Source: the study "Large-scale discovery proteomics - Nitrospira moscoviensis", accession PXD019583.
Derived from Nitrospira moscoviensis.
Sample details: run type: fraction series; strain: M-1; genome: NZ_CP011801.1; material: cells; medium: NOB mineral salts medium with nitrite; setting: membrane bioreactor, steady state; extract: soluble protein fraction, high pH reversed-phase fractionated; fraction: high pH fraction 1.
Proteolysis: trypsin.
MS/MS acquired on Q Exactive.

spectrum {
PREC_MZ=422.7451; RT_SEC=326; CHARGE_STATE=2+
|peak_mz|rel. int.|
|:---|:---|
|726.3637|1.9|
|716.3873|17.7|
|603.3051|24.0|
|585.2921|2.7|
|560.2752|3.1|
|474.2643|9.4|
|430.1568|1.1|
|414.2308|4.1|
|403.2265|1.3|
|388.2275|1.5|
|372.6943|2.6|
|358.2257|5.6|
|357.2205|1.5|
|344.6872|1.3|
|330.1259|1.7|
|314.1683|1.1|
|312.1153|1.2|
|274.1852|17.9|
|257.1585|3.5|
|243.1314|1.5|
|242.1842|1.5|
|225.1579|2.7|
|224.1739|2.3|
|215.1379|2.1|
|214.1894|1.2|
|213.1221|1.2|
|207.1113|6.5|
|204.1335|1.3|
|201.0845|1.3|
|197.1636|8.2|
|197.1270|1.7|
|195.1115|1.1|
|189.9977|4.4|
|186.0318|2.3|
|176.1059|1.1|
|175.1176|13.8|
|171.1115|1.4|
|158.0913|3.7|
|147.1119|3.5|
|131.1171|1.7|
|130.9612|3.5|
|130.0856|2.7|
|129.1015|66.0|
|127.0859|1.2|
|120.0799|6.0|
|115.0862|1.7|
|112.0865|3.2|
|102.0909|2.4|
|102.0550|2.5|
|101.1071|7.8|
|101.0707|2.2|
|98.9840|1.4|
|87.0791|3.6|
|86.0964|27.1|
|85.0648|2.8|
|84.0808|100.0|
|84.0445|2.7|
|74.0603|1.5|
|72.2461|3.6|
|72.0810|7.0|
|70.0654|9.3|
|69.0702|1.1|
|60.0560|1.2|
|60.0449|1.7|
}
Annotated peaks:
* 175.1176 = y1+ +R
* 274.1852 = y2+ +V
* 403.2265 = y3+ +E
* 474.2643 = y4+ +A
* 603.3051 = y5+ +E
* 716.3873 = y6+ +L
* 242.1842 = b2+ +KL
* 158.0913 = y1-NH3+
* 257.1585 = y2-NH3+
* 585.2921 = y5-H2O+
* 224.1739 = b2-H2O+
* 225.1579 = b2-NH3+
* 213.1221 = b4-NH3++
* 101.1071 = a1+
* 214.1894 = a2+
* 414.2308 = precursor-NH3++
* 312.1153 = internal-EAE-H2O
* 314.1683 = internal-LEA
* 330.1259 = internal-EAE
* 72.0810 = Imm-V
* 84.0445 = Imm-E-H2O
* 84.0808 = Imm-K-NH3
* 86.0964 = Imm-L/I
* 102.0550 = Imm-E
* 112.0865 = Imm-R-NH3
Match: KLEAEVR, probability 0.99
Mods: none
Error: -6.8 ppm
Backbone bonds with an ion: 6 of 6
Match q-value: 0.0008
Source protein: Alanine--tRNA ligase (alaS, A0A0K2GD80)